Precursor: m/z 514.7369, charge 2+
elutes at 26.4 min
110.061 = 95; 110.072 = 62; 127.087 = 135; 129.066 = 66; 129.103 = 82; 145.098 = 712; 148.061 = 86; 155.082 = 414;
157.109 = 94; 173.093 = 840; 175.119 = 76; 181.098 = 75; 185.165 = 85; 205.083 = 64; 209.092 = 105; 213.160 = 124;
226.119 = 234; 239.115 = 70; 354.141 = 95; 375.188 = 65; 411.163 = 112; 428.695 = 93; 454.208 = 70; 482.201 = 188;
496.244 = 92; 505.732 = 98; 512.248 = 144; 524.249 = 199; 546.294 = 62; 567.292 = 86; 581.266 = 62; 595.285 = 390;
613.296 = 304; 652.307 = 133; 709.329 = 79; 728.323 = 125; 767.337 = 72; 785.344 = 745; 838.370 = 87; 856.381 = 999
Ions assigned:
856.381  y9
173.093  b2
785.344  y8
145.098  a2
155.082  b2-H2O
595.285  y6-H2O
613.296  y6
226.119  b3-H2O
512.248  y5
728.323  y7
411.163  internal-GDTH
505.732  prec-H2O^2
354.141  internal-DTH
428.695  y9^2
838.370  y9-H2O
148.061  y1
767.337  y8-H2O
239.115  internal-TH
129.066  internal-AG
375.188  y4
205.083  y2
110.072  imm. H
Call: ATAGDTHLGGE
Posterior probability: 99%
Mods: none | Elemental formula: C41H65N13O18 | Share of listed intensity explained: 76% | Backbone bonds with an ion: 8 of 10

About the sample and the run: Sample: Homo sapiens. Ions fragmented via HCD.